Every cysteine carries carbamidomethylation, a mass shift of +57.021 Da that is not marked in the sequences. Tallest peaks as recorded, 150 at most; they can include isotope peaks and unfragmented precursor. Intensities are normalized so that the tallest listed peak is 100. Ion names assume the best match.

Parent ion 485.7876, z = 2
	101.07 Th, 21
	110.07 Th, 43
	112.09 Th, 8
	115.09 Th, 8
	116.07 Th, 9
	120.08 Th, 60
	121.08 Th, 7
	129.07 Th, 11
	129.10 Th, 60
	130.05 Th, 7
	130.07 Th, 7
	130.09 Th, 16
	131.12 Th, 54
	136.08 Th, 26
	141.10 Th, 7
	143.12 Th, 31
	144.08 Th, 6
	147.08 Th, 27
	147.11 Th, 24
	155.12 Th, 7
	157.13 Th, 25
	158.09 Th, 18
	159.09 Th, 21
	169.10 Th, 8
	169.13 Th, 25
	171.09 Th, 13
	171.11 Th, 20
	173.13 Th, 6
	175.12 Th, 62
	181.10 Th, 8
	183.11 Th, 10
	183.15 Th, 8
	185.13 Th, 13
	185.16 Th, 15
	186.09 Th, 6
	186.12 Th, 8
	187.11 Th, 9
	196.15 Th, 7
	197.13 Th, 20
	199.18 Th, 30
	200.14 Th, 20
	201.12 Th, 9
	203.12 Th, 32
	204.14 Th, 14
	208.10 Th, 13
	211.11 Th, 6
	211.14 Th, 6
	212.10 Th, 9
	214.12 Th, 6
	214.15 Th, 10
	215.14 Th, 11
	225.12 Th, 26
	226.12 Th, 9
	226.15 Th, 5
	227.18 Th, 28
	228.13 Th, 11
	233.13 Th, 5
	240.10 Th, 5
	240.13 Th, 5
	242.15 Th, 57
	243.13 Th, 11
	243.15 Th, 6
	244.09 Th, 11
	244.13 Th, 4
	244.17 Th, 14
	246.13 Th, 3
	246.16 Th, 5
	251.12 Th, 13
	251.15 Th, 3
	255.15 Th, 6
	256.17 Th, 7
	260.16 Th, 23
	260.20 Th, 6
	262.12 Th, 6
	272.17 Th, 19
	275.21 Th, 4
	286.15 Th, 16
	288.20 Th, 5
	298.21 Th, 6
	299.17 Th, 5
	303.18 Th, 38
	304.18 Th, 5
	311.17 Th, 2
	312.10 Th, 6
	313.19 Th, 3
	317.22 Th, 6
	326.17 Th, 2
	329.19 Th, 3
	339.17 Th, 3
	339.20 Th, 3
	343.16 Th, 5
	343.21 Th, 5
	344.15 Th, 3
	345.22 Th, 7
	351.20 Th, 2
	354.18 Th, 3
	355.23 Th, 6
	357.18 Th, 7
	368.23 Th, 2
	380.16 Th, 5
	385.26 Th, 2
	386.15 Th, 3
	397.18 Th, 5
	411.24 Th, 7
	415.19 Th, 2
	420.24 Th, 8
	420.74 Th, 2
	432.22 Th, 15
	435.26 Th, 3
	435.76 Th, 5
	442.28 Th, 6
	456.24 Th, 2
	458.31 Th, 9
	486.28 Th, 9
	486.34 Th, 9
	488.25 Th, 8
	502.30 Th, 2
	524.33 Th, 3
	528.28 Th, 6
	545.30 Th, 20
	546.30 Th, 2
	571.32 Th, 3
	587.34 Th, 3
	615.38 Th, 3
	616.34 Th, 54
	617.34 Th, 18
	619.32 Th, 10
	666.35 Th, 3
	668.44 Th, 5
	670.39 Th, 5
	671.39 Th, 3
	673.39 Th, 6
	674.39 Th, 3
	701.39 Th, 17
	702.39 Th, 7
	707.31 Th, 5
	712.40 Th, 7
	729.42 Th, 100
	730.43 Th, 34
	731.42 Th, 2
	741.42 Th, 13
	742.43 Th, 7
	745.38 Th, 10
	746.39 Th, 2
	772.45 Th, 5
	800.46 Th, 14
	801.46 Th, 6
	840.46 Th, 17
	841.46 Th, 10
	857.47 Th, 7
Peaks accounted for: 175.12 y1; 303.18 y2; 432.22 y3; 545.30 y4; 616.34 y5; 729.42 y6; 242.15 b2; 355.23 b3; 158.09 y1-NH3; 286.15 y2-NH3; 415.19 y3-NH3; 528.28 y4-NH3; 712.40 y6-NH3; 840.46 y7-NH3; 420.24 y7-H2O^2+; 225.12 b2-NH3; 214.15 a2; 298.21 int. LAL; 313.19 int. QLA; 101.07 Q immonium; 112.09 R-NH3 immonium; 243.15 b2 M+1; 304.18 y2 M+1; 617.34 y5 M+1; 730.43 y6 M+1; 841.46 y7-NH3 M+1
Leading candidate: LQLALEQR (99%)
Modifications: none; Chemical formula: C42H75N13O13; Calculated mass: 969.5607 Da; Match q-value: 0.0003; From protein: Tetratricopeptide repeat protein 1 (NCU00095, Q7RYN3); Protein positions: 976-983

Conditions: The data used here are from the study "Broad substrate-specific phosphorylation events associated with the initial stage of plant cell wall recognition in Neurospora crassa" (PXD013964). In terms of species, the sample is from Neurospora crassa. Sample details: strain: FGSC 2489; genotype: wild type; medium: Vogel's salts, pre-grown on 2% sucrose; treatment: glucomannodextrins; dose: 2 mM; time: 2 minute. Proteolysis: trypsin. The spectra were recorded on Q Exactive.